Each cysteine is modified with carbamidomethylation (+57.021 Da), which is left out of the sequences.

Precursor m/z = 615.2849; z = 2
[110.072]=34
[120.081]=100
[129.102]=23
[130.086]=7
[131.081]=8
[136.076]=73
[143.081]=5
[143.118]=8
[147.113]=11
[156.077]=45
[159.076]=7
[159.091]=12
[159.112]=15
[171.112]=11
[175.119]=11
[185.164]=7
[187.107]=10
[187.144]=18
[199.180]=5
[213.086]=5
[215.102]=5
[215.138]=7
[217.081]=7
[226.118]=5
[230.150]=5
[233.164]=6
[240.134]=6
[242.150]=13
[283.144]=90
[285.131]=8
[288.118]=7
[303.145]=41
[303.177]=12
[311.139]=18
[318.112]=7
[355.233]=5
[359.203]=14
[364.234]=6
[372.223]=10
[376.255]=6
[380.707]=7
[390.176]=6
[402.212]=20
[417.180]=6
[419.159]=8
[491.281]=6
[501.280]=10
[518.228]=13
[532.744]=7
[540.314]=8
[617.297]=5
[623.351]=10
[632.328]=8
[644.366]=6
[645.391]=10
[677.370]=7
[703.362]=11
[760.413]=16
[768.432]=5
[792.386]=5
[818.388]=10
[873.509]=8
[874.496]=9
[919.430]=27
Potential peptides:
1. FYTDAMVVFH: secure, 99%
Modifications: none
Elemental formula: C59H80N12O15S
Monoisotopic mass: 1228.5587 Da
Share of listed intensity explained: 57%
From protein: Beta,beta-carotene 15,15'-dioxygenase (BCO1, Q9HAY6)
Protein's organism: Homo sapiens
Observed mass: 1228.555 Da
What each peak is: 110.072 is H immonium | 120.081 is F immonium | 136.076 is Y immonium | 156.077 is y1 | 217.081 is internal-TD | 283.144 is a2 | 288.118 is internal-TDA | 303.145 is y2 | 311.139 is b2 | 318.112 is internal-DAM | 402.212 is y3 | 417.180 is internal-DAMV | 419.159 is internal-TDAM | 501.280 is y4 | 532.744 is y9-H2O++ | 632.328 is y5 | 703.362 is y6 | 818.388 is y7 | 919.430 is y8
Likely interfering peptide: GLALLHSFTIR, charge 2, m/z 614.36; its peaks: 171.112 is b2 | 175.119 is y1 | 242.150 is b3 | 355.233 is b4 | 623.351 is y5 | 760.413 is y6

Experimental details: Origin (species): Homo sapiens. Fragmentation type: HCD.